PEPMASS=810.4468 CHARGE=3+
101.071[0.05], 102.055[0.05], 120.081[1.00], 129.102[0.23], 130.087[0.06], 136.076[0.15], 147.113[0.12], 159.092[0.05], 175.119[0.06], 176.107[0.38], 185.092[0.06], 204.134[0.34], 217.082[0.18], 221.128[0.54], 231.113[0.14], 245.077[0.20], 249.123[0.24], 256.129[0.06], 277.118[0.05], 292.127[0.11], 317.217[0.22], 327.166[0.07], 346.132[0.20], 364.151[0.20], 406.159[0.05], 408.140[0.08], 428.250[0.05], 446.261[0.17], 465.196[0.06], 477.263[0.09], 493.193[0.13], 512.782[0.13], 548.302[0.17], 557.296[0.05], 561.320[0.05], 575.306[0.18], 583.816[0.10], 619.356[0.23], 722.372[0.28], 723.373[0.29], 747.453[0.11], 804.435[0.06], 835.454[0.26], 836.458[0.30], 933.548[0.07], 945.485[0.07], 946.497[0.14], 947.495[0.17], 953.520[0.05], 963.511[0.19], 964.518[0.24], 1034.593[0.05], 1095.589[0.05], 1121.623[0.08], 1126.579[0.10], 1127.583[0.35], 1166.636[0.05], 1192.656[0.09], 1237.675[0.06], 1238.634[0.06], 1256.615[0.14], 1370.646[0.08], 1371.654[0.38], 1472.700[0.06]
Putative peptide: (ac)-AAAATGLRQAAAAAASTSVKPIFSR, probability 99%
Molecular formula: C105H177N33O33
Theoretical neutral mass: 2428.3187 Da
Mass error: -0.0 ppm
Share of listed intensity explained: 29%
Bond coverage: 14 of 24
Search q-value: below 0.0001
Species: Mus musculus
Order not fixed by the main ion series: A1-A2, T5-A10, S18-V19, P21-S24
Matched peaks: 101.07 -> immonium Q, 120.08 -> immonium F, 175.12 -> y1, 185.09 -> b2, 256.13 -> b3, 327.17 -> b4, 477.26 -> b10^2+, 512.78 -> b11^2+, 548.30 -> b12^2+, 561.32 -> y10^2+, 575.31 -> b13-17^2+, 583.82 -> b13^2+, 619.36 -> y5, 747.45 -> y6, 804.44 -> parent-18^3+, 933.55 -> y8, 953.52 -> b10, 1034.59 -> y9, 1095.59 -> b12, 1121.62 -> y10, 1166.64 -> b13, 1192.66 -> y11, 1237.68 -> b14
Another precursor seems to contribute: FTDEYQLFEELGK/2 at m/z 809.89, with 147.11 -> y1, 204.13 -> y2, 249.12 -> b2, 317.22 -> y3, 364.15 -> b3, 446.26 -> y4, 493.19 -> b4, 722.37 -> y6, 835.45 -> y7, 963.51 -> y8, 1126.58 -> y9, 1370.65 -> y11

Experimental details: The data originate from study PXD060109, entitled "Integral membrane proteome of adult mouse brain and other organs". The sample material stems from Mus musculus. Digestion was done with trypsin.